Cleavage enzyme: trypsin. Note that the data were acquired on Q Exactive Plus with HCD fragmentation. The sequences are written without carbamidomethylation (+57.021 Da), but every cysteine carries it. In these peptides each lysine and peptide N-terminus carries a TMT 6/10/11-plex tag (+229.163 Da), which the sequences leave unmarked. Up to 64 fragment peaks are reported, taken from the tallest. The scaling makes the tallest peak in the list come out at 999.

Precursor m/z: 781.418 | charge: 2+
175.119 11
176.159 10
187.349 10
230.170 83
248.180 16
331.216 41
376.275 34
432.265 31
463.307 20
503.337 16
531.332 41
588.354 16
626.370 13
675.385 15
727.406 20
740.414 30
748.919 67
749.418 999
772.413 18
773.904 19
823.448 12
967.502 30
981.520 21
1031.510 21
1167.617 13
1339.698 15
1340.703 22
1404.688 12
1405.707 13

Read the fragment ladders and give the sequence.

From precursor m/z 781.418 and charge 2+, the neutral mass comes to 1560.821 Da.

Reading from the C-terminal end, the y series starts at water plus a proton (19.018):
y1 376.275: +357.257 = K(+229.16)
y2 463.307: +87.032 = S
y3 626.370: +163.063 = Y
What is left from the last y ion to MH+: 935.46 = an open gap

Here is the b series, read from the N-terminus and starting from a proton (1.007):
b1 331.216: +330.209 = T with the terminal +229.16
b2 432.265: +101.049 = T
b3 531.332: +99.067 = V
b4 588.354: +57.022 = G
b5 675.385: +87.031 = S

Given the precursor mass, the b ion at 675.385 and the y ion at 626.370 break bonds that are 261.08 apart: maybe C(+57.02) + T, or M(+15.99) + N; order not shown

Putting the steps together: TTVGS[261.08 Da]YSK. This is not a full sequence.

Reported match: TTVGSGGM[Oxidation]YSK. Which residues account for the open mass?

261.08 = GGM[Oxidation] (calculated 261.078)
Whole peptide: calculated 1560.822 Da, measured 1560.821.

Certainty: firm
Peak assignments: {"749.418": "p-CH4SO^2+", "230.170": "intact tag", "331.216": "b1", "531.332": "b3", "376.275": "y1", "432.265": "b2", "967.502": "y8-CH4SO", "463.307": "y2", "772.413": "p-H2O^2+", "503.337": "a3", "588.354": "b4", "675.385": "b5", "1167.617": "y10-CH4SO", "626.370": "y3", "823.448": "y6-CH4SO"}